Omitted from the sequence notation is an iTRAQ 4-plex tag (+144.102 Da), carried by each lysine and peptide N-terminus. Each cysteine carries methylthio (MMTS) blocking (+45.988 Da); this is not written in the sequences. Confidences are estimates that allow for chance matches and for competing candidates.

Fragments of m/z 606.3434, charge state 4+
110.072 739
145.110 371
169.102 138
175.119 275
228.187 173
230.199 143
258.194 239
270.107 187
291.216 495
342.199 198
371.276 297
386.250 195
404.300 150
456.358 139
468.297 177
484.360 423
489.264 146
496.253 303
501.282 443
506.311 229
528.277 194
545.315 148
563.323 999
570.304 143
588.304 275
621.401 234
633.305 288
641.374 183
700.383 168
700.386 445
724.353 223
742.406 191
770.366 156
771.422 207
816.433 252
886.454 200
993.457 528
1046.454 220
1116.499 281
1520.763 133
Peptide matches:
1. LLLHPAIGPTKPGDVEASYR 0.90
Theoretical neutral mass: 2421.3624 Da | Matched intensity: 38% | Species: Acidithiobacillus ferrooxidans | Observed mass: 2421.344 Da | Residues the ladder does not order: H4-I7, G8-K11, P12-D14, V15-E16, A17-Y19
Peak annotations:
- immonium H, 110.072
- whole tag, 145.110
- y1, 175.119
- a1, 230.199
- b1, 258.194
- internal PGD, 270.107
- b2, 371.276
- b6-H2O++, 386.250
- a3, 456.358
- b3, 484.360
- y4, 496.253
- y6, 724.353
- y9, 993.457
- y13, 1520.763
Probably mixed in: LQDSLDDDAHGFLAR (3+, m/z 606.30): b4 588.304, y6 700.386, y7 771.422, y8 886.454, y10 1116.499

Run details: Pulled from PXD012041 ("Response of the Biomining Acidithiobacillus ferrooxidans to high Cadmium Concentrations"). The sample derives from Acidithiobacillus ferrooxidans ATCC 53993. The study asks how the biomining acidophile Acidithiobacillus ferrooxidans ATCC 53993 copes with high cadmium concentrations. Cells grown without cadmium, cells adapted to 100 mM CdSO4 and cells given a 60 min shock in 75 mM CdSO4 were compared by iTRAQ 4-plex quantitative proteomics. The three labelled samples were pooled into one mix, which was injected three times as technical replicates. The protein sample was treated with trypsin for digestion. The instrument was TripleTOF 5600.